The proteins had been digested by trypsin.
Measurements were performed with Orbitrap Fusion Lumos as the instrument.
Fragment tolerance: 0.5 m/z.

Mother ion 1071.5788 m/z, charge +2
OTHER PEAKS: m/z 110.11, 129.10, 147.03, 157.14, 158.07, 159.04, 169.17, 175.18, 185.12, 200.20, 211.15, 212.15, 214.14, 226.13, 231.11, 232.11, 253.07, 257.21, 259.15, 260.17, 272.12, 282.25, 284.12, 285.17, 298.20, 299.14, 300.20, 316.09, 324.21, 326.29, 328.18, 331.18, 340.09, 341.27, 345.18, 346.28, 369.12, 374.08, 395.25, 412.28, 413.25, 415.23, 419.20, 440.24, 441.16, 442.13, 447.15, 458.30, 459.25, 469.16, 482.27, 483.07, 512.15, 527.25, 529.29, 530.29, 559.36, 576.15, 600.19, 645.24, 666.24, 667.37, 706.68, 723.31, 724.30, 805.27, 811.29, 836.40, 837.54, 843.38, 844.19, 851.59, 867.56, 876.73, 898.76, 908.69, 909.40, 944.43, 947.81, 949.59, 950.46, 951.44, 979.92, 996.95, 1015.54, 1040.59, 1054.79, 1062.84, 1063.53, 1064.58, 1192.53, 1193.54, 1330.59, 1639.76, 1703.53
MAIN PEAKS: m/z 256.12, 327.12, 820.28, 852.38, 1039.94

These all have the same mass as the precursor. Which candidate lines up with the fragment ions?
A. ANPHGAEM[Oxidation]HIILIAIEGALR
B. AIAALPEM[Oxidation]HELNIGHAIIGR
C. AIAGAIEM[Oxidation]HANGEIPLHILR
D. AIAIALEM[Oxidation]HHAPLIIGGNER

AIAALPEM[Oxidation]HELNIGHAIIGR, labeled B. The counts of b and y ions that match are 1 for A, 20 for B, 5 for C and 10 for D.

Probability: 0.98
Fragment assignments:
327.12	b4
256.12	b3
852.38	y15²⁺
185.12	b2
723.31	y7
299.14	a4
232.11	y2
157.14	a2 or y1-H2O
412.28	a5
1063.53	y10
458.30	y4
345.18	y3
666.24	b7 or y6
175.18	y1
529.29	y5
1062.84	parent-H2O²⁺
950.46	b9 or y9
440.24	b5
724.30	y7 isotope
908.69	y16²⁺
214.14	y2-H2O
110.11	H immonium
836.40	y8
530.29	y5 isotope
459.25	y4 isotope